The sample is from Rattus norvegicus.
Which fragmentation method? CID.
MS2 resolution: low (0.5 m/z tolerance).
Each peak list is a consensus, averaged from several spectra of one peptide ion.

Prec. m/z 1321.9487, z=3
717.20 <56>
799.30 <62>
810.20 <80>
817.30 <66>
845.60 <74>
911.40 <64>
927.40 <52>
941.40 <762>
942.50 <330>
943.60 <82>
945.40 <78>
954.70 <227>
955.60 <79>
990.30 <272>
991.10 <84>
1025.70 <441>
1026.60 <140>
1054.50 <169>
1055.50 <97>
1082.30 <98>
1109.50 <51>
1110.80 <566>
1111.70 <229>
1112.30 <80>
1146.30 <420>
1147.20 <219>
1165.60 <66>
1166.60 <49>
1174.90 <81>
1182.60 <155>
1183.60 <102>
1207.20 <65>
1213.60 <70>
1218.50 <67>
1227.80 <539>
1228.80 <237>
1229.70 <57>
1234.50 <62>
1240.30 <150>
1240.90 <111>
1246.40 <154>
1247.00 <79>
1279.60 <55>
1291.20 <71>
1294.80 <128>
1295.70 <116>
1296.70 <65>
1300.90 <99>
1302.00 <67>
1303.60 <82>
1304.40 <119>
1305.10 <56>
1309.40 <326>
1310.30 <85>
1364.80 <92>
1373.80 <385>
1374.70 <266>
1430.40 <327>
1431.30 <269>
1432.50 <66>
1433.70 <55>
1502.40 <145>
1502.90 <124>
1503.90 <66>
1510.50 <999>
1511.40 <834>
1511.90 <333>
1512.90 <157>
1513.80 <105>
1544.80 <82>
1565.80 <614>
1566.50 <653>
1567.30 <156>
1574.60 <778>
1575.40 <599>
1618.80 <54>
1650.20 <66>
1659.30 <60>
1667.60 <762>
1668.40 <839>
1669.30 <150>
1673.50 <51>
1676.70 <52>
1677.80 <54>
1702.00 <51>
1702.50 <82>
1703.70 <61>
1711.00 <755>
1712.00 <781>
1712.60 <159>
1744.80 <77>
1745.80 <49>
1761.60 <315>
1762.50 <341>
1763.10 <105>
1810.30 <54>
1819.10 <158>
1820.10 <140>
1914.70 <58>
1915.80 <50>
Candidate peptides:
1) LDVDTSWQC[Carbamidomethyl]LEYYAGLAASMAGEHIQLPGGSFGYTR [99%]
Modified residues: carbamidomethylation on C9; Taxon: Rattus norvegicus; Order taken from the database: L1-V3, S19-M20, G22-I25, P28-R36
Peak assignments: 1510.50 is y28(2+) or b12 | 1574.60 is y29(2+) | 941.40 is y9 | 1667.60 is y30(2+) | 1711.00 is y31(2+) | 1110.80 is y22(2+) | 1227.80 is y24(2+) | 1025.70 is y20(2+) | 1146.30 is y23(2+) | 1373.80 is y26(2+) | 942.50 is y9 iso1 | 1430.40 is y27(2+) | 1309.40 is y25(2+) | 1761.60 is y32(2+) | 990.30 is y19(2+) | 954.70 is y18(2+) | 1054.50 is y10 | 1819.10 is y33(2+) | 1182.60 is y11 | 1183.60 is y11 iso1 | 1082.30 is y21(2+) | 1055.50 is y10 iso1 | 1364.80 is y26-18(2+) | 1544.80 is y14-17 | 1174.90 is y32(3+) | 945.40 is b8 | 1744.80 is b14 | 845.60 is y16(2+) | 1218.50 is b10 | 1165.60 is y11-17 | 817.30 is b7 | 799.30 is b7-18 | 1914.70 is b16 | 1618.80 is y15 | 927.40 is b8-18 | 1915.80 is b16 iso1 | 1166.60 is y11-17 iso1 | 1745.80 is b14 iso1